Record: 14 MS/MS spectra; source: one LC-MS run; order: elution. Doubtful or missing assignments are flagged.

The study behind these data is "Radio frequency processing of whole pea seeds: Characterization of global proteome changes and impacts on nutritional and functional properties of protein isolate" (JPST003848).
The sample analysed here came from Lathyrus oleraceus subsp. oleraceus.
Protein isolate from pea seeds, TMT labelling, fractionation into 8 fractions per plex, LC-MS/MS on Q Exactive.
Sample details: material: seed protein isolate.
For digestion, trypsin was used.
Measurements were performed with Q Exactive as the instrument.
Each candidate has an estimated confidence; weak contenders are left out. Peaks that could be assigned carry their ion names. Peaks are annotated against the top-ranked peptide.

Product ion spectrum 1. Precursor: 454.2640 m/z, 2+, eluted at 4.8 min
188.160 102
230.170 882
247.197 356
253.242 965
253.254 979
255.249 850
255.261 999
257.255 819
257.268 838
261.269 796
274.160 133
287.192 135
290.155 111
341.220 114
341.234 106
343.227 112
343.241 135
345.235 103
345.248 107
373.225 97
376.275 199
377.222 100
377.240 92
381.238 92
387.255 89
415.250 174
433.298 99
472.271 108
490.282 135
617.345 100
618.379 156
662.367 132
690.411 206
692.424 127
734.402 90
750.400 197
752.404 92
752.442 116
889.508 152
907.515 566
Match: none found

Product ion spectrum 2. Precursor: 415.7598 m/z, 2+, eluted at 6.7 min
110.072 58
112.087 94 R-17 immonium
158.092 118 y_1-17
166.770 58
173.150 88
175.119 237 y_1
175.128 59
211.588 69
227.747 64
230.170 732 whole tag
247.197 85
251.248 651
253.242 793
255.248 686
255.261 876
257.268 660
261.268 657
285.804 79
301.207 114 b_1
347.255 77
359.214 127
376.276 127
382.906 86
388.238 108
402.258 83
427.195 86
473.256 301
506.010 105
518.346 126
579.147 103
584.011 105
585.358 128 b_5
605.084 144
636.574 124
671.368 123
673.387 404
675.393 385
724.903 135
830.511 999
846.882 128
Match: [TMT6plex]-AAAAAAR, about even, 45%

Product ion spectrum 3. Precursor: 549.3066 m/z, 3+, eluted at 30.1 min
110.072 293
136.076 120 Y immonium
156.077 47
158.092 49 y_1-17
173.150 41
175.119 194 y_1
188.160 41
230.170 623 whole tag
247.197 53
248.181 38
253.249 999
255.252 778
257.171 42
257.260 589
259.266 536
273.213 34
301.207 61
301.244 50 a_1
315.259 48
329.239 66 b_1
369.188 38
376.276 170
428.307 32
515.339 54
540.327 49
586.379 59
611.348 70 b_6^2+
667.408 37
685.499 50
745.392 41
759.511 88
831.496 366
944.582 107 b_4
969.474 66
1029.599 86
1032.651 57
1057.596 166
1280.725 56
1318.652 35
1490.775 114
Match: [TMT6plex]-VK[TMT6plex]EEYNSYR, about even, 60%

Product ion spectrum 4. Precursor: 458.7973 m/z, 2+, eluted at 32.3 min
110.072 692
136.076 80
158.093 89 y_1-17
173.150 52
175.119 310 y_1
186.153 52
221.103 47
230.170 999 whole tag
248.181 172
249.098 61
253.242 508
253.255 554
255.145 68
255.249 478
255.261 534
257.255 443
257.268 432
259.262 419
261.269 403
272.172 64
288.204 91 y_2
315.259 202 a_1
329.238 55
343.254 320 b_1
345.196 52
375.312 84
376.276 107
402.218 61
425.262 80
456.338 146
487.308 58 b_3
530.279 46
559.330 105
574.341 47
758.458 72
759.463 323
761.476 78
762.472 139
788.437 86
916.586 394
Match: [TMT6plex]-ISGAAIR, less likely, 15% / [TMT6plex]-LSGAALR, less likely, 15% / [TMT6plex]-LSGAAIR, less likely, 15%

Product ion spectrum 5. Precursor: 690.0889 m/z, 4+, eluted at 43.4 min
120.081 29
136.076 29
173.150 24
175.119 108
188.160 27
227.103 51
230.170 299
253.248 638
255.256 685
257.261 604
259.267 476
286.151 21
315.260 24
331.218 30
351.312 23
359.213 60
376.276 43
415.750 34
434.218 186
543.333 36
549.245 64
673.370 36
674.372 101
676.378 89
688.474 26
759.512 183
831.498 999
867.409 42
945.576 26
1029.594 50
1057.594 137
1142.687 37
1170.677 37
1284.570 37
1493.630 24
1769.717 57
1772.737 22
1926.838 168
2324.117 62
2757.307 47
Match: unidentified

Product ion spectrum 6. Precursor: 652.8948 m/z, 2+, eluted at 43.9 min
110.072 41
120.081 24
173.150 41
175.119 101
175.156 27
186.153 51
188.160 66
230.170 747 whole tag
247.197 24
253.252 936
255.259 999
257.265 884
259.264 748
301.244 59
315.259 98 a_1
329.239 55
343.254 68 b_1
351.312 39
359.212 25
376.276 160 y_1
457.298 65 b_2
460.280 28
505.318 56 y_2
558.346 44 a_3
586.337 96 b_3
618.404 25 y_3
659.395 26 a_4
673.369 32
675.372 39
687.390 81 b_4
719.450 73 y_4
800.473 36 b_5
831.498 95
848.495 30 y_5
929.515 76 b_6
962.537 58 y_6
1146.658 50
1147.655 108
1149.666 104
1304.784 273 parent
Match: [TMT6plex]-LNETLEK[TMT6plex], highly likely, 90%
Molecular formula: C52[13C]8H103N11[15N]2O18
Bond coverage: 6 of 6
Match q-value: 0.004
Protein's organism: Pisum sativum
Residues the ladder does not order: none

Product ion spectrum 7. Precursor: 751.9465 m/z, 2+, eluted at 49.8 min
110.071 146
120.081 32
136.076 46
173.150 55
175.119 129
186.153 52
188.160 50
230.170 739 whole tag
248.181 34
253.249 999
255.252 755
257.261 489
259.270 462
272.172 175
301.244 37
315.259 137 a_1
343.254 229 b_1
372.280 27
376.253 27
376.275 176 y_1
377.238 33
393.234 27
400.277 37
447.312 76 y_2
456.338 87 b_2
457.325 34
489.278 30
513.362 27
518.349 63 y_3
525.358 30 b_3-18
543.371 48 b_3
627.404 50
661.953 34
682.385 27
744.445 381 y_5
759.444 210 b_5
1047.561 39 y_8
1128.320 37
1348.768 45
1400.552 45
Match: [TMT6plex]-LLSTDPEAAK[TMT6plex], highly likely, 95%
Molecular formula: C61[13C]8H117N13[15N]2O21
Bond coverage: 7 of 9
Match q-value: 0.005
Protein's organism: Pisum sativum
Residues the ladder does not order: T4-D5, P6-E7

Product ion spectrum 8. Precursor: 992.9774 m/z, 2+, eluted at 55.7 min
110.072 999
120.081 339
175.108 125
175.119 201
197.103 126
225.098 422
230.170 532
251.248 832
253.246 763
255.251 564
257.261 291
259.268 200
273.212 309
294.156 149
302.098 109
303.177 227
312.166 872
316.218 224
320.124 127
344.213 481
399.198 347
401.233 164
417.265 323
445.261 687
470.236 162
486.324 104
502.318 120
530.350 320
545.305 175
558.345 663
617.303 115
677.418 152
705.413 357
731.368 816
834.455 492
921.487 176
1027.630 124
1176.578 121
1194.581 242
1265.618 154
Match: no reliable match

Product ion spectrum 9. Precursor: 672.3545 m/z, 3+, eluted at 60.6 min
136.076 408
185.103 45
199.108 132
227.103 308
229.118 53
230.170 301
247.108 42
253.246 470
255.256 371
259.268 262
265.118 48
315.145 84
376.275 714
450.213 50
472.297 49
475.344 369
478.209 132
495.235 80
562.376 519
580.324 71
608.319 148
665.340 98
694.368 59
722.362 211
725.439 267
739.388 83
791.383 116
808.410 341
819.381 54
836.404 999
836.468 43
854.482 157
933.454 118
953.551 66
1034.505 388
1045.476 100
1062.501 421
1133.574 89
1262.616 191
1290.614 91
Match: not identified

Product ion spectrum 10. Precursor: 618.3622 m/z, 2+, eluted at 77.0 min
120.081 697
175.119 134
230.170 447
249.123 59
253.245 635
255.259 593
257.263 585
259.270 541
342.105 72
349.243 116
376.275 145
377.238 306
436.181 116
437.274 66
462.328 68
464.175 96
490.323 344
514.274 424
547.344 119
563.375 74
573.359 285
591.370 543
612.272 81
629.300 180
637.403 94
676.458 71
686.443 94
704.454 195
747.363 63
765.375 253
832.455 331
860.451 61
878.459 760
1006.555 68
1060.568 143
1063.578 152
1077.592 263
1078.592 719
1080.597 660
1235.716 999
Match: not identified

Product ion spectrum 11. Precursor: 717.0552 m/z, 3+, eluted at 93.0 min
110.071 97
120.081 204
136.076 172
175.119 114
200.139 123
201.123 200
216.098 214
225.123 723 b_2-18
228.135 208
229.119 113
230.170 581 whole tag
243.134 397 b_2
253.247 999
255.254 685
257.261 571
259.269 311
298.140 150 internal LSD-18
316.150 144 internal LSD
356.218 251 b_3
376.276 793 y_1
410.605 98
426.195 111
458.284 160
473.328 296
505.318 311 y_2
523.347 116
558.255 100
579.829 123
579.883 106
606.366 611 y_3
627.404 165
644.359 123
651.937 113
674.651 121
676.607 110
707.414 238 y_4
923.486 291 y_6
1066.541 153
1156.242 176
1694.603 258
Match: [Acetyl]-SLLSDLTNINLSETTEK[TMT6plex], highly likely, 90%
Molecular formula: C89[13C]4H158N21[15N]O35
Bond coverage: 7 of 16
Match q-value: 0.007
Protein's organism: Pisum sativum
Residues the ladder does not order: S1-L2, S4-L11, S12-E13

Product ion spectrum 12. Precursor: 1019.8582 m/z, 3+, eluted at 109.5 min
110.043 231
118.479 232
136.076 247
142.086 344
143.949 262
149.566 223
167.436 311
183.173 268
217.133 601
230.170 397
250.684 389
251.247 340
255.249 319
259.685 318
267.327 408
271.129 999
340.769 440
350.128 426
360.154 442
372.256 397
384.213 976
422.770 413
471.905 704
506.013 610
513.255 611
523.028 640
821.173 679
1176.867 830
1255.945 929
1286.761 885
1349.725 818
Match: no confident match

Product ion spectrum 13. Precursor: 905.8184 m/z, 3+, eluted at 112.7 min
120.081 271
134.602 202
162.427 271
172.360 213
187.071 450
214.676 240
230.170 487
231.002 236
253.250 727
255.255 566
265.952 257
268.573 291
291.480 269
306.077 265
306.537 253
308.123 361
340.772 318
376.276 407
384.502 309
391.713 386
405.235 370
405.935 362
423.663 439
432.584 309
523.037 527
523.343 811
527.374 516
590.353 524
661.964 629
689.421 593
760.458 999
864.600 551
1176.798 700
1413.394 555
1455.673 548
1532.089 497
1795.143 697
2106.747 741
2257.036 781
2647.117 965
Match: no peptide assigned

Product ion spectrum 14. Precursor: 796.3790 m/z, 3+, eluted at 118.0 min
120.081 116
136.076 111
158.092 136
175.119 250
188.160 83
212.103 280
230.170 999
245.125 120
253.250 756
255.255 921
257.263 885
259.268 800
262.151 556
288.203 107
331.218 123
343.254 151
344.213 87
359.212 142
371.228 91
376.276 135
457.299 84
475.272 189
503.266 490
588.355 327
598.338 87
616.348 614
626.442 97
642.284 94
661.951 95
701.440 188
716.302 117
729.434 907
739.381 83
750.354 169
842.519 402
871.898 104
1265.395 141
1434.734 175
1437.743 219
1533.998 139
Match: no reliable match